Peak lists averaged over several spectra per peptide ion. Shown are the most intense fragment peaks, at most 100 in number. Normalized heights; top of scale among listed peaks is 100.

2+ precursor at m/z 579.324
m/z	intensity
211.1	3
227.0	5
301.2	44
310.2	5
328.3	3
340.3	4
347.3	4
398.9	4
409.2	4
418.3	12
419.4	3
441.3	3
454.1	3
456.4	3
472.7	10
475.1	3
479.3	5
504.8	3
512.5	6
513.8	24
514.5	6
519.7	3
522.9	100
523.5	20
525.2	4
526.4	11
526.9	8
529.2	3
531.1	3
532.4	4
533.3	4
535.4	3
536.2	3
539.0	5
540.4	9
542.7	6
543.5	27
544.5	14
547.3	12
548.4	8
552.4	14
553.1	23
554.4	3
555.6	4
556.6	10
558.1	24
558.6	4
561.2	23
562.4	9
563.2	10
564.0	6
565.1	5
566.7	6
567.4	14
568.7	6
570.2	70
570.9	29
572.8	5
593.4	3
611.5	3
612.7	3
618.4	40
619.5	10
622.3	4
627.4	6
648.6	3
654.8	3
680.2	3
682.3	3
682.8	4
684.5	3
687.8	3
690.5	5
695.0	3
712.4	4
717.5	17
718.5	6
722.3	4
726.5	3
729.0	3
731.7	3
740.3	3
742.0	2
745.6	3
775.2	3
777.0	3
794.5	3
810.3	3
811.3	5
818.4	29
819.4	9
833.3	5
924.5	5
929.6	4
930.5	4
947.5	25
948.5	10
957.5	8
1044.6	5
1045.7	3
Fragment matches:
522.9  y10 2+
570.2  p-H2O 2+
618.4  y6
818.4  y8
947.5  y9
513.8  y10-H2O 2+
717.5  y7
547.3  y5
418.3  y4
948.5  y9 13C
619.5  y6 13C
540.4  b5
819.4  y8 13C
718.5  y7 13C
1044.6  y10
930.5  y9-NH3
722.3  b7-H2O
929.6  y9-H2O
347.3  y3
441.3  b4
211.1  b2
740.3  b7
1045.7  y10 13C
419.4  y4 13C
593.4  b6-H2O
Best hit: LPETVAEASLK
Confidence: near certain
Also possible: n/a
PTMs: none
Chemical formula: C51H88N12O18
Calculated mass: 1156.6340 Da
Explained intensity: 44%
Protein match: Probable vacuolar protein sorting-associated protein 16 homolog (vps16, Q9UT38)
Position in protein: 263-273
Organism: Schizosaccharomyces pombe
Residues whose order the peaks leave open: S9-K11

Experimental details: The biological source of the sample is Schizosaccharomyces pombe. MS/MS fragmentation: CID. The fragment scans are low resolution (about ±0.5 m/z).